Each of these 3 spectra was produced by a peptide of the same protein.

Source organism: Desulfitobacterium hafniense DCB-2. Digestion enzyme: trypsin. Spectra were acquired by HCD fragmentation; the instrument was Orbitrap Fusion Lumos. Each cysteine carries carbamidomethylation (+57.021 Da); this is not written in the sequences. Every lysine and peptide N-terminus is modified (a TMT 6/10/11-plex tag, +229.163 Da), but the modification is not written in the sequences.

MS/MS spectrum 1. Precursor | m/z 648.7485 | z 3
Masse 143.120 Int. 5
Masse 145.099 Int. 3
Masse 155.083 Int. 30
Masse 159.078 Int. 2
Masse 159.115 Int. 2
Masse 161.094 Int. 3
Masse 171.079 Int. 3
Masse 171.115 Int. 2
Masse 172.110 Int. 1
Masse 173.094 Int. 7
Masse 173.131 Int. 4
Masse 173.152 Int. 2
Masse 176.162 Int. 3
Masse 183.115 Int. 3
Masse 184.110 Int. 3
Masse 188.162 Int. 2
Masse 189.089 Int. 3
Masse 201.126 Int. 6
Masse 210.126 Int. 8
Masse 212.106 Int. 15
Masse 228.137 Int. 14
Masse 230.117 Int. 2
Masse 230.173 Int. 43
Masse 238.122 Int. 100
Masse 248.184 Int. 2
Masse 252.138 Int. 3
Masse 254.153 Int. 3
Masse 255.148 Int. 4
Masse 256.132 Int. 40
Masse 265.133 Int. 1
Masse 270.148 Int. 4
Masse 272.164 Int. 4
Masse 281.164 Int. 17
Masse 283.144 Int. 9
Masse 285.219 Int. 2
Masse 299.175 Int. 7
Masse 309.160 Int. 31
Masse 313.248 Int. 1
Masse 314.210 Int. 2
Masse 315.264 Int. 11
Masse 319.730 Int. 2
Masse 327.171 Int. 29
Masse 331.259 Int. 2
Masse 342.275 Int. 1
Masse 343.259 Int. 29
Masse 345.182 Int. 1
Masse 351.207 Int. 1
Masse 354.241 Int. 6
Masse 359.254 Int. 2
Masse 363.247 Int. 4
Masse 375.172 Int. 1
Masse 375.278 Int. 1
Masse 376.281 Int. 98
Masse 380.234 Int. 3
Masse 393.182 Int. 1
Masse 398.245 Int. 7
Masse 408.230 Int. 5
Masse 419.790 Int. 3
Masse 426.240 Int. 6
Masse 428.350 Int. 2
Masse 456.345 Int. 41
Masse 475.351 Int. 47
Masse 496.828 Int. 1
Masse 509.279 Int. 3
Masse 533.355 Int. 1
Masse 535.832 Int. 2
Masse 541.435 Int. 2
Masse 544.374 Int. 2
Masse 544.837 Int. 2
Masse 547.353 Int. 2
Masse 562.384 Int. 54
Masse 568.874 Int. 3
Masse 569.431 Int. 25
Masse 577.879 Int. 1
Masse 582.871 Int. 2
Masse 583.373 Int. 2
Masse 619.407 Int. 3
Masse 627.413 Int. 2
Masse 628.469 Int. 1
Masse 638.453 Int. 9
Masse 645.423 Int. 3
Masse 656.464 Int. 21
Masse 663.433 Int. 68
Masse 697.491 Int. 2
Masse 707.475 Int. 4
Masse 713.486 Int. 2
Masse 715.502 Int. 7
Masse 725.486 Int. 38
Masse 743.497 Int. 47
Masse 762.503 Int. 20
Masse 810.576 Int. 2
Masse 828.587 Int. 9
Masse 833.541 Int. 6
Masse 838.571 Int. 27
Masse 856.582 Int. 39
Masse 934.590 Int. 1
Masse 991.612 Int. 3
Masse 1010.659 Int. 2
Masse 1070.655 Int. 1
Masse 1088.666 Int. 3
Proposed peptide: ILLSSLPGTAVTSVK
Est. probability: 99%
Fragment assignments:
143.120: internal-AV-CO
145.099: internal-TA-CO
155.083: internal-PG
159.078: internal-GT
161.094: internal-TS-CO
171.079: internal-TS-H2O
171.115: internal-AV
173.094: internal-TA
173.131: internal-LS-CO
183.115: internal-LS-H2O
189.089: internal-TS
201.126: internal-LS
212.106: internal-GTA-H2O
230.117: internal-GTA
230.173: tag ion
238.122: internal-PGT-H2O
254.153: internal-TAV-H2O
256.132: internal-PGT
272.164: internal-TAV
314.210: internal-LLS
315.264: a1
327.171: internal-PGTA
343.259: b1
359.254: y1-NH3
376.281: y1
426.240: internal-PGTAV
428.350: a2
456.345: b2
475.351: y2
535.832: y9-H2O^2
541.435: a3
544.374: y3-H2O
544.837: y9^2
562.384: y3
569.431: b3
628.469: a4
638.453: b4-H2O
645.423: y4-H2O
656.464: b4
663.433: y4
715.502: a5
725.486: b5-H2O
743.497: b5
762.503: y5
828.587: a6
833.541: y6
838.571: b6-H2O
856.582: b6
934.590: y7
991.612: y8
1010.659: b8
1070.655: y9-H2O
1088.666: y9

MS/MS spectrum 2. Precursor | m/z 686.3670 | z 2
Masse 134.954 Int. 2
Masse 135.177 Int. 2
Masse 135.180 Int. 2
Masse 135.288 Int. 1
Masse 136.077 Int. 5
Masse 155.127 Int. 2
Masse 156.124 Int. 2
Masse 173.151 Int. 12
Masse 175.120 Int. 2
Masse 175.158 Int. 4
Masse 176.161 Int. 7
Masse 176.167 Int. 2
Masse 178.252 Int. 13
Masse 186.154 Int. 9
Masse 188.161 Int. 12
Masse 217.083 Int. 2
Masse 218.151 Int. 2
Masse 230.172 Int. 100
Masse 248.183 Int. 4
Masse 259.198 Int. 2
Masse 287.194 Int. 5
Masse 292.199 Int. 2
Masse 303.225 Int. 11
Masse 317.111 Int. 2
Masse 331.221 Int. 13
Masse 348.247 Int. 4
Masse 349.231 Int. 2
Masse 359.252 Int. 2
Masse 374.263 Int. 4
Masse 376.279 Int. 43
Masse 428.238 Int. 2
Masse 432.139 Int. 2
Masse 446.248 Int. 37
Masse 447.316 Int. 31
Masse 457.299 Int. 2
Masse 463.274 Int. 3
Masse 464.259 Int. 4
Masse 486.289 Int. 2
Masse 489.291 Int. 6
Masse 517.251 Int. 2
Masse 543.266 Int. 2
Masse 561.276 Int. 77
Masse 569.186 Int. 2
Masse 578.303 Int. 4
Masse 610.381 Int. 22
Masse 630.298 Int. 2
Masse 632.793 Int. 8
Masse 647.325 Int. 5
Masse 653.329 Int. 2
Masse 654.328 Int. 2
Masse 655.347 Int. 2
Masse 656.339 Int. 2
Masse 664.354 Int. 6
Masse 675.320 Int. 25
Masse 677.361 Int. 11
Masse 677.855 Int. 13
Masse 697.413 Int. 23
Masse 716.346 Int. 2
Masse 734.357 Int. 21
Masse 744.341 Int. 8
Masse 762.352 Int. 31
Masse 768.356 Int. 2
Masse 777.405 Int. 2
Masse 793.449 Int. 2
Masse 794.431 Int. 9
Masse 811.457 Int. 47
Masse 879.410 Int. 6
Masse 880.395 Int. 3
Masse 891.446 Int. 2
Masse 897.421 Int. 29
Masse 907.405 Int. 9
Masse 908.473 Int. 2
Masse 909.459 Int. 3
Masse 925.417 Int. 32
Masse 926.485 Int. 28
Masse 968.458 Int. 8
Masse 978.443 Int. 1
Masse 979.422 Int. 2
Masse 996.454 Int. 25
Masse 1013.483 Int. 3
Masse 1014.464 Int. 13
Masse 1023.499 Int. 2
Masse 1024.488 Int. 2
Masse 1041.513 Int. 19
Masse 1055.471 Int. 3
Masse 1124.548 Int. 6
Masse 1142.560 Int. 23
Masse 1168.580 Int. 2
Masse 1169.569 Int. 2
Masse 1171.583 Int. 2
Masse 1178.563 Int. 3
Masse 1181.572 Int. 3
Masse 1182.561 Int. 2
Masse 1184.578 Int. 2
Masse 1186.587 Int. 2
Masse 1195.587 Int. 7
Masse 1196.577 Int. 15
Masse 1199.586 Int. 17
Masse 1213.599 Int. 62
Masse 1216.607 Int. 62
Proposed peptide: TDDNSYAK
Est. probability: 99%
Fragment assignments:
136.077: imm. Y
230.172: tag ion
303.225: a1
317.111: internal-DNS
331.221: b1
359.252: y1-NH3
376.279: y1
428.238: b2-H2O
432.139: internal-DDNS
446.248: b2
447.316: y2
543.266: b3-H2O
561.276: b3
610.381: y3
647.325: a4
675.320: b4
677.361: precursor-H2O^2
677.855: precursor-NH3^2
697.413: y4
734.357: a5
744.341: b5-H2O
762.352: b5
793.449: y5-H2O
794.431: y5-NH3
811.457: y5
897.421: a6
907.405: b6-H2O
908.473: y6-H2O
909.459: y6-NH3
925.417: b6
926.485: y6
968.458: a7
978.443: b7-H2O
979.422: b7-NH3
996.454: b7
1023.499: y7-H2O
1024.488: y7-NH3
1041.513: y7

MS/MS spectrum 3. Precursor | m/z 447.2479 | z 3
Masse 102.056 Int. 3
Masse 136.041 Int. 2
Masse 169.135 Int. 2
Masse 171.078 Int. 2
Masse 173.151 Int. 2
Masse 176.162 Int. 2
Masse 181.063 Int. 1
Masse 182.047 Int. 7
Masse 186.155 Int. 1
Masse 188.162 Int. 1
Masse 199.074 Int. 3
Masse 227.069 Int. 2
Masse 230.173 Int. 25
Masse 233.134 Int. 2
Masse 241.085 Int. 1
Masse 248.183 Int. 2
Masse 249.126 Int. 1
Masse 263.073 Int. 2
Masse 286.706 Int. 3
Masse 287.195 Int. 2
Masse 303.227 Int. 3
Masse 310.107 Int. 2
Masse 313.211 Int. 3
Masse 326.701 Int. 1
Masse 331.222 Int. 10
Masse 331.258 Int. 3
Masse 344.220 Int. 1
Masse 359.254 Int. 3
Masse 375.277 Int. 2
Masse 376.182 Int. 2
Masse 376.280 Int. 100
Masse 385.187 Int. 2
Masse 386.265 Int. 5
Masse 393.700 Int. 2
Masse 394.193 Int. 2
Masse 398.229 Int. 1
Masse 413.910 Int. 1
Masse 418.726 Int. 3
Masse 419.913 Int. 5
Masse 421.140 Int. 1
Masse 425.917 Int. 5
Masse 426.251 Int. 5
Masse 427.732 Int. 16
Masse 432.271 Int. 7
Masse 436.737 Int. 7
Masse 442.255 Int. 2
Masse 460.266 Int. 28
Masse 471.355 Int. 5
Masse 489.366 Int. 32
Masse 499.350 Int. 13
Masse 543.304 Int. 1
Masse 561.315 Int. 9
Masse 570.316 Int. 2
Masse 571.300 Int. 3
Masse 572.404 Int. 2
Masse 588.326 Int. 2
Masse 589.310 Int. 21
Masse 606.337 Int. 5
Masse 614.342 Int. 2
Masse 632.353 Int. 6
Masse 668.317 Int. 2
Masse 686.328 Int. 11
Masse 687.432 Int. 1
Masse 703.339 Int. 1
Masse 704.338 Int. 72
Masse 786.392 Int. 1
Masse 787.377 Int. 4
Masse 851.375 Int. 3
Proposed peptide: TEEDM(+15.99)IK
Est. probability: 99%
Fragment assignments:
102.056: imm. E
230.173: tag ion
263.073: internal-DM(+15.99)
303.227: a1
331.222: b1
359.254: y1-NH3
376.280: y1
425.917: precursor-CH4SO^3
426.251: precursor-CH4SO^3 isotope
432.271: a2
442.255: b2-H2O
460.266: b2
471.355: y2-H2O
489.366: y2
561.315: a3
571.300: b3-H2O
572.404: y3-CH4SO
589.310: b3
686.328: b4-H2O
687.432: y4-CH4SO
704.338: b4
787.377: b5-CH4SO
851.375: b5

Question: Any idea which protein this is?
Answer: DNA-directed RNA polymerase subunit alpha (rpoA, B8G1Z4).

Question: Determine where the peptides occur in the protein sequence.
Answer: TDDNSYAK (15-22), ILLSSLPGTAVTSVK (43-57), TEEDMIK (281-287).

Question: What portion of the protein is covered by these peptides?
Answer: 10% (30 of 315 residues).